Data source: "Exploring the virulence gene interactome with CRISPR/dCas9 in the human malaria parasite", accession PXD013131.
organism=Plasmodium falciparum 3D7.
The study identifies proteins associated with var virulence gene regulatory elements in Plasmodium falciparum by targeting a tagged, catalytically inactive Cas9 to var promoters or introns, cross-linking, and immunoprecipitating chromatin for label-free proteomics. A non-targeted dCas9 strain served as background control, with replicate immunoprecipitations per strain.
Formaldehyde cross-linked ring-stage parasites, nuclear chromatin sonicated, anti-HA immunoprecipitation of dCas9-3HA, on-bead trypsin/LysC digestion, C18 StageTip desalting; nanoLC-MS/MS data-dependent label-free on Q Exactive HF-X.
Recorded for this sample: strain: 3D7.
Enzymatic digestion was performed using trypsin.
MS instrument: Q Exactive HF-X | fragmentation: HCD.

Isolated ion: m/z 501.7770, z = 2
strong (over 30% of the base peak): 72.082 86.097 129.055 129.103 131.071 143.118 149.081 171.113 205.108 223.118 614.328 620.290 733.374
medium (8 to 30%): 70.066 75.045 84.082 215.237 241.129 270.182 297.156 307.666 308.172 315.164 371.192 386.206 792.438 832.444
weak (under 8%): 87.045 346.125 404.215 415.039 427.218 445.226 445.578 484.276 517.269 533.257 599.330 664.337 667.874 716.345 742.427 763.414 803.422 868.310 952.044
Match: GIVISEEQK
Confidence: 99%
Next best: n/a
Calculated mass: 1001.5393 Da; Intensity explained: 51%; Bonds covered: 5 of 8; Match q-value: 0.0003; Protein's organism: Plasmodium falciparum; Neutral mass: 1001.539 Da
Annotation: y(3) +EQK at 404.22 | y(4) +E at 533.26 | y(5) +S at 620.29 | y(6) +I at 733.37 | y(7) +V at 832.44 | b(2) +GI at 171.11 | b(3) +V at 270.18 | y(1)-H2O at 129.10 | y(3)-H2O at 386.21 | y(6)-NH3 at 716.35 | a(2) at 143.12 | int. SEE at 346.13 | immonium V at 72.08 | immonium K-NH3 at 84.08 | immonium L/I at 86.10
Likely also present: GIHIENVKPQVDR (3+), giving b(3) at 308.17 | y(5) at 614.33 | y(6) at 742.43 | b(7) at 763.41